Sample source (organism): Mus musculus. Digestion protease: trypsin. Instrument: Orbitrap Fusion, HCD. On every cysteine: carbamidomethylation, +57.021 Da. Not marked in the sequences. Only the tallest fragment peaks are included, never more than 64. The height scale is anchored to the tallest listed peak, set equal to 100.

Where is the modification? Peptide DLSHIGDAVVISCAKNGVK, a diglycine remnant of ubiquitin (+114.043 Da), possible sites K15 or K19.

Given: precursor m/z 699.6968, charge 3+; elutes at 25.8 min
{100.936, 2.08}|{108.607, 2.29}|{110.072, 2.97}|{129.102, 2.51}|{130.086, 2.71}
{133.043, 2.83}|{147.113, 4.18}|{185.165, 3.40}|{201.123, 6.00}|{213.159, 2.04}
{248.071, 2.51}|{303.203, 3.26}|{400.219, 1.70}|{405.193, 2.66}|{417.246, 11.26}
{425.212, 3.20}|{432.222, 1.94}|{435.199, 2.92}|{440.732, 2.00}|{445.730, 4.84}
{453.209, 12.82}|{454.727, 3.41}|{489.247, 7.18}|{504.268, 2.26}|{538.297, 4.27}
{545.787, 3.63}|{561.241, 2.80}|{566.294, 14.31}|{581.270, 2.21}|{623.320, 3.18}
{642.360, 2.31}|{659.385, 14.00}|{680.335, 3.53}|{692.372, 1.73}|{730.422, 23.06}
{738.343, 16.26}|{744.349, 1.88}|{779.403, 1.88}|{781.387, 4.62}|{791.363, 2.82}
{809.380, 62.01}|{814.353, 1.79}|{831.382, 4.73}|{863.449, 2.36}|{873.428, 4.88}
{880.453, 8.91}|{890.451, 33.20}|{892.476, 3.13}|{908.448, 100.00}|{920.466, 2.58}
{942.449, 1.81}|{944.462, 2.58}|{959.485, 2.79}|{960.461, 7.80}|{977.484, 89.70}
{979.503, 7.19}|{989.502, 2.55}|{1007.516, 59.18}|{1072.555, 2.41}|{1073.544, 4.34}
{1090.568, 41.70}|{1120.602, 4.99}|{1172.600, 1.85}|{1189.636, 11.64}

The modification sits at K15, so the peptide is DLSHIGDAVVISCAK(+114.04)NGVK. Looking at y(1) at 147.113 and y(3) at 303.203, the match is with K15, not with K19.

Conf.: 99%
Annotated peaks:
ion	m/z
Imm-H	110.072
y(1)-H2O	129.102
y(1)-NH3	130.086
Imm-C(cam)	133.043
y(1)	147.113
internal VI-CO	185.165
a(2)	201.123
internal VI	213.159
internal SC	248.071
y(3)	303.203
y(4)-NH3	400.219
b(8)^2+	405.193
y(4)	417.246
a(4)	425.212
b(4)-H2O	435.199
y(7)^2+	445.730
b(4)	453.209
b(9)^2+	454.727
y(8)^2+	489.247
a(5)	538.297
y(9)^2+	545.787
b(5)	566.294
b(6)	623.320
y(5)-NH3	642.360
y(5)	659.385
y(6)	730.422
b(7)	738.343
a(8)	781.387
b(8)-H2O	791.363
b(8)	809.380
y(7)-NH3	873.428
a(9)	880.453
y(7)	890.451
b(9)	908.448
y(8)-NH3	960.461
y(8)	977.484
b(10)-H2O	989.502
b(10)	1007.516
y(9)-H2O	1072.555
y(9)-NH3	1073.544
y(9)	1090.568
b(11)	1120.602
y(10)-NH3	1172.600
y(10)	1189.636